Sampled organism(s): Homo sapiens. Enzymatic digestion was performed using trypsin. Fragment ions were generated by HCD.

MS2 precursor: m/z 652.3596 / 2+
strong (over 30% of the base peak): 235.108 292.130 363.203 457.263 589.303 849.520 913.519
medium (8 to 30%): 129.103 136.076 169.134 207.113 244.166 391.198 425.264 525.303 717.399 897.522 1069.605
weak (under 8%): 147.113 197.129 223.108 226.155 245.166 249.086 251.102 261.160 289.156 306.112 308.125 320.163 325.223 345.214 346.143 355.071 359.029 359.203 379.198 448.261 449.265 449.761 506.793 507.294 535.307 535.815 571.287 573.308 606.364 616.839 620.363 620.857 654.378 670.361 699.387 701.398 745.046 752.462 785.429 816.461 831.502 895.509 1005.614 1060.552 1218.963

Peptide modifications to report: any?
Yes, specifically oxidation on M9.

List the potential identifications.
AYGVPVKPM[Oxidation]TPK
Reliability: 0.99
Close rivals: n/a

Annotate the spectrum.
913.519 y(8), 292.130 b(3), 849.520 y(8)-CH4SO, 457.263 y(8)^2, 363.203 a(4), 235.108 b(2), 589.303 y(5), 207.113 a(2), 129.103 y(1)-H2O, 136.076 imm Y, 244.166 y(2), 525.303 y(5)-CH4SO, 717.399 y(6), 391.198 b(4), 169.134 internal VP-CO, 1069.605 y(10), 425.264 y(8)-CH4SO^2, 325.223 internal PVK, 620.363 parent-CH4SO^2, 197.129 internal VP, 895.509 y(8)-H2O, 816.461 y(7), 670.361 internal PVKPM[Oxidation]T, 616.839 y(11)^2, 1005.614 y(10)-CH4SO, 359.203 y(6)^2, 226.155 y(2)-H2O, 147.113 y(1), 507.294 y(9)^2 iso1, 1060.552 b(10), 345.214 y(3), 535.307 y(10)^2, 346.143 internal PM[Oxidation]T, 699.387 y(6)-H2O, 571.287 y(5)-H2O, 506.793 y(9)^2, 752.462 y(7)-CH4SO, 448.261 y(8)-H2O^2, 320.163 internal YGV

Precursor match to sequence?
The m/z calculates to 652.3576, so the error is +3.1 ppm.

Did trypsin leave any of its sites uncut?
Zero.